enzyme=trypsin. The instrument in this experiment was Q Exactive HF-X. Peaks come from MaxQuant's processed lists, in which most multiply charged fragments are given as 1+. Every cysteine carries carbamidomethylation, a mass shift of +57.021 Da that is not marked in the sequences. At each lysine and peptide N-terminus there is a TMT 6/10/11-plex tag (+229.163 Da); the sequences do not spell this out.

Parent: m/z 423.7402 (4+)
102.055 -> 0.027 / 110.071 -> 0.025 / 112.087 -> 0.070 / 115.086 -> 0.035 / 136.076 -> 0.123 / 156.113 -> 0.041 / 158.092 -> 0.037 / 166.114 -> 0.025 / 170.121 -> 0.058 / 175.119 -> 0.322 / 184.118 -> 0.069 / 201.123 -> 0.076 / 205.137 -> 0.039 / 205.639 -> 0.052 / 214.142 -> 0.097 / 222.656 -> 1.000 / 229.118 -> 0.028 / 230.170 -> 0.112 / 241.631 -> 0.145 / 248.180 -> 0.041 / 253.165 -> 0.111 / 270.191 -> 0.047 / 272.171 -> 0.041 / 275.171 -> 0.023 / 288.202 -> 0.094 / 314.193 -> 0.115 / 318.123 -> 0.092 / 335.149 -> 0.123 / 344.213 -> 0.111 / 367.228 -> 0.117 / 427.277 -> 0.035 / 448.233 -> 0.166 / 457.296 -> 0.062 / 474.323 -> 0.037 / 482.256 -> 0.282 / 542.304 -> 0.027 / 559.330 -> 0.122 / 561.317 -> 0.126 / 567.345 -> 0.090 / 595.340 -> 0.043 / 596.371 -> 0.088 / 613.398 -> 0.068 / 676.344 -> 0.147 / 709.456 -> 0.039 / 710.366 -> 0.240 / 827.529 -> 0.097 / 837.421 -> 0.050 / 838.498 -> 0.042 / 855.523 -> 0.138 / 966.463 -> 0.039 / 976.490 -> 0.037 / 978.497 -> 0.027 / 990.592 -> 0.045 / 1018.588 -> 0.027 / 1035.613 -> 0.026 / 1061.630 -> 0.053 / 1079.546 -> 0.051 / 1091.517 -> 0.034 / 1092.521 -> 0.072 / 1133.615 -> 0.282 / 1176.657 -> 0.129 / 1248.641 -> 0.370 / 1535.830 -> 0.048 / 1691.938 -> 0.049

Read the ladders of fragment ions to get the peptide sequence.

The precursor, m/z 423.7402 with charge state 4+, has neutral mass 1690.932 Da.

y ladder (C-terminus first), start = water + proton (19.018):
y1 175.119: +156.101 = R
y? 559.330: +384.211 = residues not identified by this step
y? 837.421: +278.091 = possibly D + Y, or F + M, or M + M(+15.99) (order not shown)
y? 966.463: +129.042 = E
y? 1079.546: +113.083 = L/I
From the end of the y ladder to the whole peptide (MH+): 612.39 = residues not identified by this step

We read the b series from the N-terminus, starting from a proton (1.007):
b1 344.213: +343.206 = N with the terminal +229.16
b2 457.296: +113.083 = L/I
b3 613.398: +156.102 = R
b5 855.523: +242.125 = possibly E + L/I (order not shown)
b6 1018.588: +163.065 = Y
b7 1133.615: +115.027 = D
b8 1248.641: +115.026 = D
Step from the final b ion to the whole peptide (MH+ - H2O): 425.29 = residues not identified by this step

Between the cleavages of b 1248.641 and y 175.119, by the precursor mass: 269.19 = possibly L/I + R (order not shown)

That gives NLRLEYDD{269.19}R; these steps do not settle the rest. Leu and Ile weigh the same, so both are written L.

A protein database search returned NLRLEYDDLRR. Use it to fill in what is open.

- LR: calculated 269.185, observed 269.19
The peptide's calculated mass is 1690.932 Da.

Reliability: 0.99
Peaks accounted for:
175.12  y1
166.11  y2^2
222.66  y3^2
559.33  y4
837.42  y6
966.46  y7
1079.55  y8
344.21  b1
457.30  b2
613.40  b3
855.52  b5
1018.59  b6
1133.62  b7
1248.64  b8
158.09  y1-NH3
314.19  y2-NH3
427.28  y3-NH3
214.14  y3-NH3^2
542.30  y4-NH3
596.37  b3-NH3
709.46  b4-NH3
838.50  b5-NH3
827.53  a5
990.59  a6
1691.94  precursor
201.12  int. DL-CO
229.12  int. DL
270.19  int. LR
102.06  immonium E
112.09  immonium R-NH3
136.08  immonium Y
230.17  cleaved tag